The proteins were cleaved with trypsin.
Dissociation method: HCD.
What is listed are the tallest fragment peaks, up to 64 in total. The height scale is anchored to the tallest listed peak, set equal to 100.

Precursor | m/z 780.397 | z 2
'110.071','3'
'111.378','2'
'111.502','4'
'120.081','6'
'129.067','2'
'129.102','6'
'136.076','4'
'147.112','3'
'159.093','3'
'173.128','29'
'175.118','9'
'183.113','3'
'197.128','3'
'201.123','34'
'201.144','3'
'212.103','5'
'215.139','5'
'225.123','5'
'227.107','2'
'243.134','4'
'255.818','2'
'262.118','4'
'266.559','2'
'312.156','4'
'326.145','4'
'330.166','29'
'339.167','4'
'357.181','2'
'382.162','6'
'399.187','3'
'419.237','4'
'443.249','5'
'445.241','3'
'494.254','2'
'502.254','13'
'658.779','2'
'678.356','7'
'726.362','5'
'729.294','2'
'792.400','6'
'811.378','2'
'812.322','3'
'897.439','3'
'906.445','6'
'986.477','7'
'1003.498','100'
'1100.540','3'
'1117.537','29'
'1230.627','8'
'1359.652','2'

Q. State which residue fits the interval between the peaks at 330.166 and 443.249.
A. The observed gap, 113.083, agrees with the residue mass of leucine or isoleucine (L/I), 113.084.

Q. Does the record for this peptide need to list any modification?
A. None.

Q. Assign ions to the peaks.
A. 173.128 a2, 175.118 y1, 183.113 b2-H2O, 201.123 b2, 212.103 internal-NP, 215.139 internal-LE-CO, 225.123 internal-LE-H2O, 243.134 internal-LE, 312.156 b3-H2O, 326.145 internal-NPN, 330.166 b3, 419.237 y3, 443.249 b4, 502.254 y9++, 678.356 y6, 792.400 y7, 906.445 y8, 986.477 y9-NH3, 1003.498 y9, 1117.537 y10, 1230.627 y11, 1359.652 y12

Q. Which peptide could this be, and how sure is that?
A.
- SLELNPNNSTAMLR (very high)

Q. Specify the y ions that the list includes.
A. y1, y3, y6, y7, y8, y9, y10, y11 and y12.

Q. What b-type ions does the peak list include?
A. b2, b3 and b4.